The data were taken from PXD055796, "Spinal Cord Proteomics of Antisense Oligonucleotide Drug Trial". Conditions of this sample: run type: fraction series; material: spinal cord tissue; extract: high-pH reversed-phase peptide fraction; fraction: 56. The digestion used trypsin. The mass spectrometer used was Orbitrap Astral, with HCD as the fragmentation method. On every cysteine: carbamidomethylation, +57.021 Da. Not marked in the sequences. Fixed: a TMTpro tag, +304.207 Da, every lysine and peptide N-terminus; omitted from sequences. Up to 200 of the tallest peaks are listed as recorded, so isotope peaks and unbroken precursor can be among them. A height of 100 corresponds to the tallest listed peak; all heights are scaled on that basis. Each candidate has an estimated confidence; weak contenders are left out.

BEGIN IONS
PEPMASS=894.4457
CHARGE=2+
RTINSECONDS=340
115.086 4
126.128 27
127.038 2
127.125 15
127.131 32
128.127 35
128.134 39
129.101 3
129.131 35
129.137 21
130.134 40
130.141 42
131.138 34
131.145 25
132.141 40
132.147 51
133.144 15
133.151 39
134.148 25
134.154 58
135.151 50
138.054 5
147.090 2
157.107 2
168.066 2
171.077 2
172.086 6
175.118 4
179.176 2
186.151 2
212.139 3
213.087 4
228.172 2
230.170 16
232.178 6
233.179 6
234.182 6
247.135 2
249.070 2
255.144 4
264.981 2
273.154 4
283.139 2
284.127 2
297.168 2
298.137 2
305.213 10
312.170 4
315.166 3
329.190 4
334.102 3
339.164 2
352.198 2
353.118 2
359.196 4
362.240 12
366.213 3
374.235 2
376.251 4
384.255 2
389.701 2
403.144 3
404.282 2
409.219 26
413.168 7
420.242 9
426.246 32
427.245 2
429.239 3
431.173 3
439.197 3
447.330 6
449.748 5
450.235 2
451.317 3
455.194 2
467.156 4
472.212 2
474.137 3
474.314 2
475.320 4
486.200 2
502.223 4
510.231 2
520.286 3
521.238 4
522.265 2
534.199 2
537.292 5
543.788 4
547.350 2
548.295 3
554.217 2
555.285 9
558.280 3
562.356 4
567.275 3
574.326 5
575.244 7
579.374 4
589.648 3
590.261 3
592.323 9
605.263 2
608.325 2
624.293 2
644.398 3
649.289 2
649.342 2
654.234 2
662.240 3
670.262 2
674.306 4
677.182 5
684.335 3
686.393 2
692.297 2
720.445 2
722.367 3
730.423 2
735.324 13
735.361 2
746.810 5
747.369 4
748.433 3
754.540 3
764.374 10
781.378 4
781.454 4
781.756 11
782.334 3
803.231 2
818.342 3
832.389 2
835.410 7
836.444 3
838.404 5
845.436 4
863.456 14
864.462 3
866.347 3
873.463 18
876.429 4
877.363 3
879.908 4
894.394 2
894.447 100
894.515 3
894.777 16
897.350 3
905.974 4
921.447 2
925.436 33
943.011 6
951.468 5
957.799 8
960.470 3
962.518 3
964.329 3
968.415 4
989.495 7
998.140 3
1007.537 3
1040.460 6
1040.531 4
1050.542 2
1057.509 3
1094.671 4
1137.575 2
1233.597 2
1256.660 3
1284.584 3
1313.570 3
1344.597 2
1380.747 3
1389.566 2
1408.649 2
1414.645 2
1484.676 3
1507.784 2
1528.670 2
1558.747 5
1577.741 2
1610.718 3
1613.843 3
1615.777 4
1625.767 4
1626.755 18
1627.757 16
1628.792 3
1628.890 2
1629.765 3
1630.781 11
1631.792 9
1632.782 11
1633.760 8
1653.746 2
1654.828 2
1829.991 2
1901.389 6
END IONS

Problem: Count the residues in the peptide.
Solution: A total of 14 residues.

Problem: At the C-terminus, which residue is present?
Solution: That is arginine (R).

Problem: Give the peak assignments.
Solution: 175.118: y1 +R; 329.190: y3 +GP; 426.246: y4 +P; 555.285: y5 +E; 684.335: y6 +E; 781.378: y7 +P; 838.404: y8 +G; 925.436: y9 +S; 1040.460: y10 +D; 1313.570: y12 +SW; 362.240: b1 +G; 475.320: b2 +L; 562.356: b3 +S; 748.433: b4 +W; 863.456: b5 +D; 1233.597: b9; 157.107: y1-H2O; 255.144: y2-NH3; 312.170: y3-NH3; 409.219: y4-NH3; 605.263: y11-NH3(2+); 1408.649: y13-H2O; 730.423: b4-H2O; 845.436: b5-H2O; 989.495: b7-H2O; 447.330: a2; 894.447: precursor(2+); 413.168: internal-GPEE; 305.213: whole tag; 126.128: tag reporter; 127.125: tag reporter; 127.131: tag reporter; 128.127: tag reporter; 128.134: tag reporter; 129.131: tag reporter; 129.137: tag reporter; 130.134: tag reporter; 130.141: tag reporter; 131.138: tag reporter; 131.145: tag reporter; 132.141: tag reporter; 132.147: tag reporter; 133.144: tag reporter; 133.151: tag reporter; 134.148: tag reporter; 134.154: tag reporter; 135.151: tag reporter; 427.245: y4+i; 864.462: b5+i

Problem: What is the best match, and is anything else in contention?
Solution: GLSWDSGPEEPGPR (prob. 0.99)

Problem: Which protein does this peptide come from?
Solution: Inositol 1,4,5-triphosphate receptor associated 1 (IRAG1, Q9Y6F6), residues 384 to 397.

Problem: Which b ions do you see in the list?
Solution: b1, b2, b3, b4, b5 and b9.

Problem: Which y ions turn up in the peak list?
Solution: y1, y3, y4, y5, y6, y7, y8, y9, y10 and y12.